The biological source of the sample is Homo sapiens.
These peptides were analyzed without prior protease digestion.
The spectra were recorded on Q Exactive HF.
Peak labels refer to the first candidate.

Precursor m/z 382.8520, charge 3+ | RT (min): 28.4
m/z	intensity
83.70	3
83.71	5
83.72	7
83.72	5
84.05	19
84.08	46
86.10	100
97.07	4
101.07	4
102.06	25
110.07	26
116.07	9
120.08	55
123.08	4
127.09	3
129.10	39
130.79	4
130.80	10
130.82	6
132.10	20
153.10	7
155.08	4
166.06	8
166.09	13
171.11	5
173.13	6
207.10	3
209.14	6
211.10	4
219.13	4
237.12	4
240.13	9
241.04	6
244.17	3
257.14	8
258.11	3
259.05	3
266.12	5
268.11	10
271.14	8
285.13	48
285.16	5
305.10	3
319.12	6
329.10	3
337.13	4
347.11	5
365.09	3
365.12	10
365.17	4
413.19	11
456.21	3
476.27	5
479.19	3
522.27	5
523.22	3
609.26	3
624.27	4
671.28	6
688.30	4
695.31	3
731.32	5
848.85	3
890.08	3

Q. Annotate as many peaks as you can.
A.
132.10 → y1 +L
219.13 → y2 +S
476.27 → y4 +KE
285.13 → b2 +FH
413.19 → b3 +Q
207.10 → b3 2+
671.28 → b5 +EE
257.14 → a2
258.11 → int(QE)
266.12 → int(HQ)
84.05 → immonium E-H2O
84.08 → immonium K-NH3
86.10 → immonium L/I
101.07 → immonium Q
102.06 → immonium E
110.07 → immonium H
120.08 → immonium F

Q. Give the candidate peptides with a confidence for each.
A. {"FHQEEKESL": "99%"}

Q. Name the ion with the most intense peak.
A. mz=86.10; ion=immonium L/I; description=the immonium ion of leucine or isoleucine

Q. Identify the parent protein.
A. Pericentrin (PCNT, O95613), residues 1083 to 1091.